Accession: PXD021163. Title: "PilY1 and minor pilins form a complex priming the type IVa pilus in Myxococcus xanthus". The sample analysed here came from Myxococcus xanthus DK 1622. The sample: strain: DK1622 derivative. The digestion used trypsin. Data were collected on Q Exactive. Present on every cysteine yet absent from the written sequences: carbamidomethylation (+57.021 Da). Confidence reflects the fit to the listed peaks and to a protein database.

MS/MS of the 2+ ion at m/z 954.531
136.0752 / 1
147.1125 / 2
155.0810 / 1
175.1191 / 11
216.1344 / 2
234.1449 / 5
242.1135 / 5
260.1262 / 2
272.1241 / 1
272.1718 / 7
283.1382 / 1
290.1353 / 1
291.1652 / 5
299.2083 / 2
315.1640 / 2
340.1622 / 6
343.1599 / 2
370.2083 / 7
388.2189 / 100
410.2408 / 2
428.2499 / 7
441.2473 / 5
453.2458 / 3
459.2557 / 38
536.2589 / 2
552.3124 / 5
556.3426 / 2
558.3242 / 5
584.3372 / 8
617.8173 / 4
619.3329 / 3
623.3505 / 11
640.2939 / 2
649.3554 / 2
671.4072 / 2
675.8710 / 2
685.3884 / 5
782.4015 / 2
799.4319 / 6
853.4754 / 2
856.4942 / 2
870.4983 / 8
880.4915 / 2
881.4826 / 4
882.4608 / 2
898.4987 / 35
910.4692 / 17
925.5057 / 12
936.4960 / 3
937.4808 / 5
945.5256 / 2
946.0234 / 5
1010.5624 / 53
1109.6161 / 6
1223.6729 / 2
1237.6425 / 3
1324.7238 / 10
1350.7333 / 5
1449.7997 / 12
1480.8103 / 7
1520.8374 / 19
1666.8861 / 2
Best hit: KLGEGVTNVPGGQLVAPGSK (prob. 99%)
PTMs: none
Formula: C83H142N24O27
Calculated monoisotopic mass: 1907.0476 Da
Protein match: Adventurous gliding motility protein AglU (aglU, Q1D806)
Location: 116-135
Peaks accounted for: 388.2189 (y4), 1010.5624 (y11), 459.2557 (y5), 898.4987 (b9), 1520.8374 (b16), 1449.7997 (b15), 1324.7238 (y14), 584.3372 (b6), 870.4983 (a9), 428.2499 (b4), 370.2083 (y4-H2O), 1480.8103 (y16), 799.4319 (b8), 340.1622 (int PGGQ), 441.2473 (y5-H2O), 1350.7333 (b14), 558.3242 (y6), 552.3124 (int PGGQLV), 234.1449 (y2), 291.1652 (y3), 685.3884 (b7), 946.0234 (precursor-NH3^2), 242.1135 (int PGS), 881.4826 (b19^2), 619.3329 (b13^2), 453.2458 (int PGGQL), 1237.6425 (b13), 880.4915 (b9-H2O), 343.1599 (int GEGV), 671.4072 (y7), 315.1640 (int VTN), 675.8710 (b14^2), 945.5256 (precursor-H2O^2), 856.4942 (y9), 410.2408 (b4-H2O), 782.4015 (b8-NH3), 147.1125 (y1), 216.1344 (y2-H2O), 1666.8861 (y18), 1223.6729 (y13), 299.2083 (b3), 556.3426 (a6), 155.0810 (int PG)